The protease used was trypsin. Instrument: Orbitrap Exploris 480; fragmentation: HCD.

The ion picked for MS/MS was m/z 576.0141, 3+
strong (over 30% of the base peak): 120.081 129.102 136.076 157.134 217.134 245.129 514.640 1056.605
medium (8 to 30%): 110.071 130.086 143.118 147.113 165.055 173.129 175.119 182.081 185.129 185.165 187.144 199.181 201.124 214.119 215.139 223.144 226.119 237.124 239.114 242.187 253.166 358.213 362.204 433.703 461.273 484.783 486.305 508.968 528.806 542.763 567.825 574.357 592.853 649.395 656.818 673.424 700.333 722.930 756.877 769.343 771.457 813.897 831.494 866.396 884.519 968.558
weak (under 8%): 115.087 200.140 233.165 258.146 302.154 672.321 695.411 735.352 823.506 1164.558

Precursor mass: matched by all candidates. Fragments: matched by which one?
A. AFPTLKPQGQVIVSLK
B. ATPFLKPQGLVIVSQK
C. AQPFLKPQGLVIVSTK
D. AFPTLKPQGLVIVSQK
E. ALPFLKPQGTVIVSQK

The answer is E.

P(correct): 99%
Peak identities: 120.08 is imm. F, 129.10 is y1-18, 130.09 is y1-17, 147.11 is y1, 157.13 is a2, 185.13 is b2, 258.15 is y2-17, 358.21 is int LPF, 362.20 is y3, 461.27 is y4, 486.31 is int PFLK, 514.64 is y14^3, 528.81 is y10^2, 574.36 is y5, 592.85 is y11^2, 649.40 is y12^2, 673.42 is y6, 722.93 is y13^2, 771.46 is y14^2, 831.49 is y8, 1056.61 is y10